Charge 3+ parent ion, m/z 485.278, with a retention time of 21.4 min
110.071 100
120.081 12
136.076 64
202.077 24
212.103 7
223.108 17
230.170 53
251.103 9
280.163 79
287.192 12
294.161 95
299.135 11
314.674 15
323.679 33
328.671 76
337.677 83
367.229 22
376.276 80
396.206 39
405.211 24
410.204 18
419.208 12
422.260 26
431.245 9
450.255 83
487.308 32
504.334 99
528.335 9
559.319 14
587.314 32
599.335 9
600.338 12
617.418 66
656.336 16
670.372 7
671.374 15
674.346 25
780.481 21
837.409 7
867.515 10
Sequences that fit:
- [TMT6plex]-GYHSYLQK[TMT6plex] (very strong, 99%)
Calculated mass: 1452.8131 Da; Explained intensity: 78%; Bond coverage: 7 of 7; Measured neutral mass: 1452.812 Da; Cleavage: one end was not made by the enzyme; Order not fixed by the main ion series: none
Peak labels:
- 110.071: immonium H
- 136.076: immonium Y
- 223.108: internal SY-CO
- 230.170: whole tag
- 251.103: internal SY
- 287.192: b1
- 294.161: b3^2+
- 328.671: b4-H2O^2+
- 337.677: b4^2+
- 376.276: y1
- 405.211: internal YLQ
- 410.204: b5-H2O^2+
- 419.208: b5^2+
- 422.260: a2
- 450.255: b2
- 487.308: y2-NH3
- 504.334: y2
- 559.319: a3
- 587.314: b3
- 617.418: y3
- 656.336: b4-H2O
- 674.346: b4
- 780.481: y4
- 837.409: b5
- 867.515: y5

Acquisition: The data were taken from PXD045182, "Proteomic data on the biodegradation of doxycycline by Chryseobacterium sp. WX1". The sample was obtained from Chryseobacterium sp. P567. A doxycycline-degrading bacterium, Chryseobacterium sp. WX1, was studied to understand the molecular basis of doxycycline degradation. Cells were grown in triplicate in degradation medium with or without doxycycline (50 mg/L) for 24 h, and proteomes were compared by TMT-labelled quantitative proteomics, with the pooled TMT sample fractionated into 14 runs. Conditions of this sample: strain: WX1; material: cells; time: 24 h; medium: doxycycline degradation medium. The protease here was trypsin. The mass spectrometer used was Orbitrap Exploris 480, with HCD as the fragmentation method.